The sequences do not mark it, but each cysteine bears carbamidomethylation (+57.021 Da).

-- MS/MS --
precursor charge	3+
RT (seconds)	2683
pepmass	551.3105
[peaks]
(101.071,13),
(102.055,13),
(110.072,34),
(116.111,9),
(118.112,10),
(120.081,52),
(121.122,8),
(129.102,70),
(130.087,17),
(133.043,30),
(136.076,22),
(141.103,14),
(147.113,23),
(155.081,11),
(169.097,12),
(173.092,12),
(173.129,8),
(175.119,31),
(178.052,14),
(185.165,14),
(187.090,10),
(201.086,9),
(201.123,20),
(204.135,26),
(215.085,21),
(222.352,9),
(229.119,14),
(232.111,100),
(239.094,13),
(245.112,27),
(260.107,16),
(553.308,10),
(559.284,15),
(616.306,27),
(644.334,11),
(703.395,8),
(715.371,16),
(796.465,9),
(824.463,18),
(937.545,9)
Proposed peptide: LRPGEVTALVGPNGSGK (probable, 90%)
PTMs: none | Elemental formula: C71H122N22O23 | Error: +2.6 ppm | Explained intensity: 35% | Bonds covered: 7 of 16 | Order taken from the database: L1-E5, V6-A8, P12-S15
Fragment ions:
ion	m/z
immonium E	102.055
y(1)-18	129.102
y(1)-17	130.087
y(1)	147.113
b(3)-18^2+	175.119
y(2)	204.135
b(5)	553.308
y(6)	559.284
y(7)	616.306
y(8)	715.371
a(8)	796.465
b(8)	824.463
b(9)	937.545

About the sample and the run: This sample is of Homo sapiens origin. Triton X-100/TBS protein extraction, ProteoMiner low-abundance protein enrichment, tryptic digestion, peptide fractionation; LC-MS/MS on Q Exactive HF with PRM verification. Sample details: material: colon tissue; method: LC-MS/MS, Q Exactive HF. MS2 fragmentation method: HCD.